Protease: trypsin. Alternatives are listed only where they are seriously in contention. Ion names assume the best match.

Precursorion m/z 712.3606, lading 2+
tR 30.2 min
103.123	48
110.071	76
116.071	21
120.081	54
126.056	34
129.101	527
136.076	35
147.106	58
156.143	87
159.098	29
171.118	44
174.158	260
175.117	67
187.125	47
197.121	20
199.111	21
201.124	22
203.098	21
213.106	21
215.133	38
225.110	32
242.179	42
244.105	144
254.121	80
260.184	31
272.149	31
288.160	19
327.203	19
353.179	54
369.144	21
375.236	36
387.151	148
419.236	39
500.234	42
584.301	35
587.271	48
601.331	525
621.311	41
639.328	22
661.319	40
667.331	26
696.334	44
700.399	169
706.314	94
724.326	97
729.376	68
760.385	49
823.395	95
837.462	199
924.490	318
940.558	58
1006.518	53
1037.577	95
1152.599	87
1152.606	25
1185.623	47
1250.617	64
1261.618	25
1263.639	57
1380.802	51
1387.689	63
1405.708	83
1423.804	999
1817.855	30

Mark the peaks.
175.117 = y(1) +R | 375.236 = y(3) +SI | 601.331 = y(5) +PE | 700.399 = y(6) +V | 837.462 = y(7) +H | 419.236 = y(7)^2 | 924.490 = y(8) +S | 1037.577 = y(9) +L | 1152.599 = y(10) +D | 387.151 = b(3) +(ac)-TQD | 500.234 = b(4) +L | 587.271 = b(5) +S | 724.326 = b(6) +H | 823.395 = b(7) +V | 584.301 = y(5)-17 | 1263.639 = y(11)-17 | 369.144 = b(3)-18 | 706.314 = b(6)-18 | 116.071 = a(1) | 696.334 = a(6) | 110.071 = H immonium

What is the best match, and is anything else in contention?
(ac)-TQDLSHVPESIR, probability 99%